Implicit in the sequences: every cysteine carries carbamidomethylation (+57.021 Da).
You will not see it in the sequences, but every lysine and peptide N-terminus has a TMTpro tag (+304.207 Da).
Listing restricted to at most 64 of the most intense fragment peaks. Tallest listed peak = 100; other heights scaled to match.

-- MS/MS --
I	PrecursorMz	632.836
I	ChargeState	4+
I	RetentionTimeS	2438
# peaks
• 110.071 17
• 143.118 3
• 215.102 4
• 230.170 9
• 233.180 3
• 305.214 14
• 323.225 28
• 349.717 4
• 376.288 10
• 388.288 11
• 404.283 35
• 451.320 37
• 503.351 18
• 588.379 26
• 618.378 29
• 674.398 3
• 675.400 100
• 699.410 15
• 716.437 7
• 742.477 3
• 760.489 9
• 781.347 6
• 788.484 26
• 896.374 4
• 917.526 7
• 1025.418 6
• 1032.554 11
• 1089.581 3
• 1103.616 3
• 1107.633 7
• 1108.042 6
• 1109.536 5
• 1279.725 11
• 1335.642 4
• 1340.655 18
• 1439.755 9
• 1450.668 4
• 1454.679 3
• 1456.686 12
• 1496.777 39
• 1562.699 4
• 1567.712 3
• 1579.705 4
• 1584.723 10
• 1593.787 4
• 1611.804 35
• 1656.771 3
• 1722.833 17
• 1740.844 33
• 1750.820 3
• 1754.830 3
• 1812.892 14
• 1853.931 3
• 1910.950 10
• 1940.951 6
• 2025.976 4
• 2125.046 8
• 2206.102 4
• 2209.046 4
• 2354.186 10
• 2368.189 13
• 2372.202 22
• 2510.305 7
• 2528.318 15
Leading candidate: VVDGMFAVCGVPESKFR with a sodium ion in place of a proton (+21.982 Da) (unlocalised) (about even, 40%)
What each peak is: 675.40 b4; 404.28 b1; 618.38 b3; 1340.66 b10; 503.35 b2; 2528.32 prec; 305.21 intact tag; 376.29 a1; 1910.95 y14; 2354.19 b16; 2125.05 y16; 2025.98 y15; 1853.93 y13

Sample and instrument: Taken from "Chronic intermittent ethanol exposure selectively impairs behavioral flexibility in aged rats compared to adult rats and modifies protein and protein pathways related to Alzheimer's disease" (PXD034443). The sample under study is from Rattus norvegicus. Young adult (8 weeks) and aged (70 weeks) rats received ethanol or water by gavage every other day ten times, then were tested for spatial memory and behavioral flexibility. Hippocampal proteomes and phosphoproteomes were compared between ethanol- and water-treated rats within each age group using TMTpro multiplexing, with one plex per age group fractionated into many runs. Hippocampus homogenized in 8 M urea/HEPES by sonication, reduced with TCEP, alkylated with iodoacetamide, trypsin digested; TMTpro labelled, fractionated, phosphopeptides enriched for phospho runs; analysed on Q Exactive HF. Recorded for this sample: material: hippocampus; time: young adult (8 weeks old at start); tmt mix: ethanol gavage and water gavage rats; fraction: 22. Digestion protease: trypsin. MS instrument: Q Exactive HF.